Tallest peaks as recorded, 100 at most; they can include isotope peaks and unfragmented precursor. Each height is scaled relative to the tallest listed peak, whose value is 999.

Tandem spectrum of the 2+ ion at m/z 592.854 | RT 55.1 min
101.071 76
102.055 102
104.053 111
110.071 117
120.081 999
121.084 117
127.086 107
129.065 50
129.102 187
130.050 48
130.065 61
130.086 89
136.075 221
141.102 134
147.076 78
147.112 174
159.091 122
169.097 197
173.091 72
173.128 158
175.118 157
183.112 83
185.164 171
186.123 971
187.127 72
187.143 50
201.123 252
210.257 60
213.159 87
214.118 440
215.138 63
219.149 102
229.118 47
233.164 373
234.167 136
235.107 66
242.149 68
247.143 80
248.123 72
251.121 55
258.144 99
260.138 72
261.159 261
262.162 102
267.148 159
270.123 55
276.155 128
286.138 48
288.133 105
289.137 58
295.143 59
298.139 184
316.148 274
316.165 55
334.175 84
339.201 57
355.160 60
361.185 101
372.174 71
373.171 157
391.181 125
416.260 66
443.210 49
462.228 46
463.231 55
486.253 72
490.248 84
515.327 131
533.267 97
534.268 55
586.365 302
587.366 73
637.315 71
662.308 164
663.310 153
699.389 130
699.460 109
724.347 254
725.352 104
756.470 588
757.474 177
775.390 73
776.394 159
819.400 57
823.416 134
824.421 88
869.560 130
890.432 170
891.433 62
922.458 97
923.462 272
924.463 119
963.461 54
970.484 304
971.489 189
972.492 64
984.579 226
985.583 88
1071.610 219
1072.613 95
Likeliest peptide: ISDLGLAVQIR
ID confidence: 99%
Chemical formula: C52H93N15O16 | Explained intensity: 25% | Observed mass: 1183.693 Da | Order not shown by the fragments: Q9-I10
Marked peaks:
101.071: Imm-Q
173.128: a2
175.118: y1
183.112: b2-H2O
201.123: b2
242.149: internal GLA
286.138: internal DLG
298.139: b3-H2O
316.148: b3
373.171: internal SDLG
416.260: y3
486.253: b5
515.327: y4
586.365: y5
587.366: y5 13C
756.470: y7
757.474: y7 13C
869.560: y8
984.579: y9
985.583: y9 13C
1071.610: y10
1072.613: y10 13C

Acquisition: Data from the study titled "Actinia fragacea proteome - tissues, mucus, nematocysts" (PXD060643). The sample was obtained from Actinia fragacea. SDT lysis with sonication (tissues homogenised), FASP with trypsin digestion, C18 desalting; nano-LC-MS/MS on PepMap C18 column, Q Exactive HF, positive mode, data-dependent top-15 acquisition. The sample: material: nematocysts; extract: SDT buffer protein extract, trypsin digest. Proteolysis was carried out with trypsin. The peptides were measured on Q Exactive HF.